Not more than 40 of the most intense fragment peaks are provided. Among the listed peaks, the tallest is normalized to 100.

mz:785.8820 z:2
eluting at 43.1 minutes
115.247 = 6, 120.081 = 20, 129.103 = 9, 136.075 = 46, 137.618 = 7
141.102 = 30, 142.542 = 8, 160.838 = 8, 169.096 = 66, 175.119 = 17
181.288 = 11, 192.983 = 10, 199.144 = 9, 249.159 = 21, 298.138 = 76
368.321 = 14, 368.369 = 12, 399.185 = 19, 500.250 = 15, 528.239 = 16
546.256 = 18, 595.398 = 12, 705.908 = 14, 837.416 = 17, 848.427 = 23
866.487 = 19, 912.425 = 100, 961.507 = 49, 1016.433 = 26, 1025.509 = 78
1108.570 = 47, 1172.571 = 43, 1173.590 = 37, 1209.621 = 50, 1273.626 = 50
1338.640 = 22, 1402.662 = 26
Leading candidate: PAETFLQEM[Oxidation]YGLR [0.99]
Calculated monoisotopic mass: 1569.7497 Da | Bonds covered: 6 of 12 | Protein: Trafficking kinesin-binding protein 2 (TRAK2, O60296) | Residues: 807-819 | Precursor neutral mass: 1569.749 Da
Peak annotations: {"175.12": "y1", "912.43": "y7", "1025.51": "y8", "1172.57": "y9", "1273.63": "y10", "1402.66": "y11", "169.10": "b2", "298.14": "b3", "399.19": "b4", "546.26": "b5", "848.43": "y7-CH4SO", "961.51": "y8-CH4SO", "1108.57": "y9-CH4SO", "1209.62": "y10-CH4SO", "528.24": "b5-H2O", "141.10": "a2", "120.08": "imm. F", "136.08": "imm. Y"}

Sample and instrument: Source species: Homo sapiens. Protease used: trypsin. How were the ions fragmented? By HCD.